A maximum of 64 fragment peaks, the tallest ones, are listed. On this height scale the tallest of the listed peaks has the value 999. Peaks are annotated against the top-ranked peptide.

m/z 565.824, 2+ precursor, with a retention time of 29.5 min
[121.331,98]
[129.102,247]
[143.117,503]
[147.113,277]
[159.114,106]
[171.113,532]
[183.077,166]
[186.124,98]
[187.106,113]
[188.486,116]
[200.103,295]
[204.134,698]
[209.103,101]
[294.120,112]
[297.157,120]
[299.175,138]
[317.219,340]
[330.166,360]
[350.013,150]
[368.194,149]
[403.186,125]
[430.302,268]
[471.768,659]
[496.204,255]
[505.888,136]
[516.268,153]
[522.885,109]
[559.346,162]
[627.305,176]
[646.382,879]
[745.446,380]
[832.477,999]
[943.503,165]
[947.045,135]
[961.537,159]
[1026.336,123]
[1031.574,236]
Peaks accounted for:
- 147.113: y1
- 204.134: y2
- 317.219: y3
- 430.302: y4
- 559.346: y5
- 646.382: y6
- 745.446: y7
- 832.477: y8
- 1031.574: y10
- 171.113: b2
- 299.175: b3
- 129.102: y1-H2O
- 186.124: y2-H2O
- 187.106: y2-NH3
- 943.503: y9-NH3
- 471.768: y9-H2O 2+
- 368.194: b4-H2O
- 143.117: a2
- 200.103: int. AQ
- 330.166: int. SEL
Peptide call: VAQSVSELIGK, firm, 99%
Mods: none; Molecular formula: C49H87N13O17; Calculated mass: 1129.6343 Da; Share of listed intensity explained: 76%; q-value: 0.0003

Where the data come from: The proteins were cleaved with trypsin. Instrument and fragmentation method: Q Exactive HF, HCD.